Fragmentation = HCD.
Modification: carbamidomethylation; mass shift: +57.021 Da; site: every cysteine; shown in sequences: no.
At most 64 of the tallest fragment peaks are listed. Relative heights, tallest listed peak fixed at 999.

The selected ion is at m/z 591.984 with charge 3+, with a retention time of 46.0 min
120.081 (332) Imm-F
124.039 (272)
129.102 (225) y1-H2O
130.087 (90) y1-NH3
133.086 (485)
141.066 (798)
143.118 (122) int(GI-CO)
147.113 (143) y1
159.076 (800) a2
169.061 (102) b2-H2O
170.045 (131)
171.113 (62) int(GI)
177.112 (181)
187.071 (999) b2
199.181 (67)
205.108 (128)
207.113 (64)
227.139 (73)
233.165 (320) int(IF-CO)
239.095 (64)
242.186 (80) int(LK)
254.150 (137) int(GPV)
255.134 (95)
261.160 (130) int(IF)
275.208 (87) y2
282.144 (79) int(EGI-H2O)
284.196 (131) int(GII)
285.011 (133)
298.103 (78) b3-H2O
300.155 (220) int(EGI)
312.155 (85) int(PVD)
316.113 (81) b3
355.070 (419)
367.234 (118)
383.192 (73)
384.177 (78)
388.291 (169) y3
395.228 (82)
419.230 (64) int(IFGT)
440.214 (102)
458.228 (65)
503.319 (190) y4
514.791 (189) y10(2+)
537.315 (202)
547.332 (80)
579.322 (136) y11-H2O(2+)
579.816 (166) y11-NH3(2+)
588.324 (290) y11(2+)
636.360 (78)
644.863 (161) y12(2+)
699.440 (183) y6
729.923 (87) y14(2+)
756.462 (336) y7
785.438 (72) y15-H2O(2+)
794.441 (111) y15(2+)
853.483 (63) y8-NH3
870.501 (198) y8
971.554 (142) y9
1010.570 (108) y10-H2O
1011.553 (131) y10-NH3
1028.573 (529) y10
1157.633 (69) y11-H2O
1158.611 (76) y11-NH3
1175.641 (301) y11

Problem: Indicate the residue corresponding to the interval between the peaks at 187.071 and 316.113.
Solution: The separation is 129.042, consistent with glutamate (E) at residue mass 129.043.

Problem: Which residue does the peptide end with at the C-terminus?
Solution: Lysine, written K.

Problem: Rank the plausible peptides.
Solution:
1. GEEGIIFGTNGPVDLKK - confident